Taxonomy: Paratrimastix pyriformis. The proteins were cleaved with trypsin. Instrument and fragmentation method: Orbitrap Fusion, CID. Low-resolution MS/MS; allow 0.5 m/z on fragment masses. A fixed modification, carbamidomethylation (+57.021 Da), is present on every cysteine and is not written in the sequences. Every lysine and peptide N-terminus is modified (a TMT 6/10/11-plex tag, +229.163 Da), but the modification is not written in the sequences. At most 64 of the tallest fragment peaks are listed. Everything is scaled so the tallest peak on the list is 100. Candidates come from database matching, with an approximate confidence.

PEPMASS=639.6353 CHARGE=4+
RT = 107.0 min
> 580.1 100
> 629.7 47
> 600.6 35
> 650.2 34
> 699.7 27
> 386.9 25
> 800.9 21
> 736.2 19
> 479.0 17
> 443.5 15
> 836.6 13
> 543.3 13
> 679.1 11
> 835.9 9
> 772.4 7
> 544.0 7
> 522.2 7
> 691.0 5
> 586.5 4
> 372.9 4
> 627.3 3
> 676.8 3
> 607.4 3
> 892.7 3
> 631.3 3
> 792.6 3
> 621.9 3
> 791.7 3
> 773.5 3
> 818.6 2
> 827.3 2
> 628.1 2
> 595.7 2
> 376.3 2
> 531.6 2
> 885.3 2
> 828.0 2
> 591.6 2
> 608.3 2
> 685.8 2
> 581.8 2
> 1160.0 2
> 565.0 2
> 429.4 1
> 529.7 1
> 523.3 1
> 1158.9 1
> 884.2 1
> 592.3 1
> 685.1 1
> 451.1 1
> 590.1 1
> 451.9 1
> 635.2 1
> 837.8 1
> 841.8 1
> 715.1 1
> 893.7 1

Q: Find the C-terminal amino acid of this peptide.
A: Lysine, K.

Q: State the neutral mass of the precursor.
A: 2554.512 Da; that is (m/z − 1.00728) times 4.

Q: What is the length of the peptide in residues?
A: 16 residues long.

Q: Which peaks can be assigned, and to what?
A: y6 2+ at 580.1; y7 2+ at 629.7; b8 2+ at 600.6; b9 2+ at 650.2; b10 2+ at 699.7; b4 2+ at 386.9; y10 2+ at 800.9; y9 2+ at 736.2; b6 2+ at 479.0; b5 2+ at 443.5; b7 2+ at 543.3; y8 2+ at 679.1; y11 2+ at 835.9; b4 at 772.4; b2 at 522.2; a3 at 607.4; y12 2+ at 892.7; y10-H2O 2+ at 791.7; b4 iso1 at 773.5; b2 iso1 at 523.3

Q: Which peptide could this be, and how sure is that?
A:
  EYLHLAENVVPNTLKK, 0.99

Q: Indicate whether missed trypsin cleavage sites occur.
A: Missed after K15; count 1.

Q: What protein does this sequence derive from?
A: 40S ribosomal protein S10 (PAPYR_6032, A0ABQ8UG20), residues 149 to 164.

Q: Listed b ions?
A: b2, b4, b5, b6, b7, b8, b9 and b10.